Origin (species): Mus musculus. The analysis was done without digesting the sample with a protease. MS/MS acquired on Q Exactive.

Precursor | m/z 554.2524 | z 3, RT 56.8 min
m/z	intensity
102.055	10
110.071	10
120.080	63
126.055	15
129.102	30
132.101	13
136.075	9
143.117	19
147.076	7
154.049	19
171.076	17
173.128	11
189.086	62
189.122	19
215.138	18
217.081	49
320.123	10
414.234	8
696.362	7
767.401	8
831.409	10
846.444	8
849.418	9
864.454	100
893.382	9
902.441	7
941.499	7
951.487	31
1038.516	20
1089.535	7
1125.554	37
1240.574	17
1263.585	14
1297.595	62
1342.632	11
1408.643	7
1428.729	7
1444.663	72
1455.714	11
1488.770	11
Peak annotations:
y5 696.362
y6 767.401
y7 864.454
y8 951.487
y9 1038.516
y10 1125.554
y11 1240.574
y12 1297.595
y13 1444.663
b2 217.081
y7-H2O 846.444
a2 189.086
int FGD 320.123
immonium E 102.055
immonium F 120.080
immonium Y 136.075
Likeliest peptide: SEFGDSSSPATRKEY (confident, 99%)
PTMs: none
Molecular formula: C70H105N19O28
Backbone bonds with an ion: 9 of 14
Order taken from the database: S1-E2, T11-Y15